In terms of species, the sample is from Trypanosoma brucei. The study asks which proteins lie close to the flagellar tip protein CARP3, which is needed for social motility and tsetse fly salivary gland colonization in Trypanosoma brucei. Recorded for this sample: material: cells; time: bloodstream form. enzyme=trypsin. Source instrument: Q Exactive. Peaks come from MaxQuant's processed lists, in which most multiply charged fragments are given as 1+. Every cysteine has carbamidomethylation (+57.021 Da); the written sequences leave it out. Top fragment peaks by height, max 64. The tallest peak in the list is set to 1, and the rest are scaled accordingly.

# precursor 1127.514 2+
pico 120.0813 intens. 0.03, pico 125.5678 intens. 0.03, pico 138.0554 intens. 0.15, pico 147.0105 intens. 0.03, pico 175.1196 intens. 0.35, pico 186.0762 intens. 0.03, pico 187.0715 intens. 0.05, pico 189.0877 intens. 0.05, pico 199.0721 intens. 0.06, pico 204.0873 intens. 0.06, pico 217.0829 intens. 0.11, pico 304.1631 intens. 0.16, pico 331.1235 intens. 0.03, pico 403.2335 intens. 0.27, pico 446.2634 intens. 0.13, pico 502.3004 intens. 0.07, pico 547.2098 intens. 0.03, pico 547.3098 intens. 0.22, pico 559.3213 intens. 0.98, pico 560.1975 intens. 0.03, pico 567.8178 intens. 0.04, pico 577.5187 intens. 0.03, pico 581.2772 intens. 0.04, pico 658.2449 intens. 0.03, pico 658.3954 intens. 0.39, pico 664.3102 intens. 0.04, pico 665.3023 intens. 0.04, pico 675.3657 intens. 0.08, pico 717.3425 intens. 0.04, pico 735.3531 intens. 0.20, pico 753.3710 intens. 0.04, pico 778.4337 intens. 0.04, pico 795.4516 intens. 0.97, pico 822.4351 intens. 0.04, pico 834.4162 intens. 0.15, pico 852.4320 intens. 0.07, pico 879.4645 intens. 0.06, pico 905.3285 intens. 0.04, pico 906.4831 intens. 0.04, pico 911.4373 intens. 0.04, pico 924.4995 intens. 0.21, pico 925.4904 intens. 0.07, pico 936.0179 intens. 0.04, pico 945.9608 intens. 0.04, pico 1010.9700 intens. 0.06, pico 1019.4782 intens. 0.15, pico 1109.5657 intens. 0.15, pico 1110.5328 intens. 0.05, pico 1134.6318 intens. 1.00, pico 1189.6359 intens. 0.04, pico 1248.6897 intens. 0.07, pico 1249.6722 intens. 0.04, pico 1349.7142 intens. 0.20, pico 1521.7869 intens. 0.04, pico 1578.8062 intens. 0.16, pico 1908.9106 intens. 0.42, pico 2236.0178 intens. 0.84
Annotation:
1134.63 → y10
559.32 → y5
795.45 → y7
1908.91 → y19
658.40 → y6
175.12 → y1
403.23 → y3
924.50 → y8
1349.71 → y12
1578.81 → y15
304.16 → y2
1019.48 → y20++
217.08 → b2
675.37 → y12++
1248.69 → y11
502.30 → y4
1010.97 → y20-NH3++
199.07 → b2-H2O
189.09 → a2
187.07 → int. GE
778.43 → y7-NH3
911.44 → y18++
906.48 → y8-H2O
905.33 → b10
1521.79 → y14
945.96 → y19-H2O++
658.24 → b7-H2O
547.21 → b6
Sequences that fit:
1) SEESGGEGGDTNPLEHVGVVER, near certain, 99%
Modified residues: none
Elemental formula: C91H144N28O39
Matched intensity: 69%
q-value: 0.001
Species: Trypanosoma brucei
Observed mass: 2253.013 Da
Peptide ends: one end was not made by the enzyme
Order taken from the database: S1-E2, G9-D10, P13-L14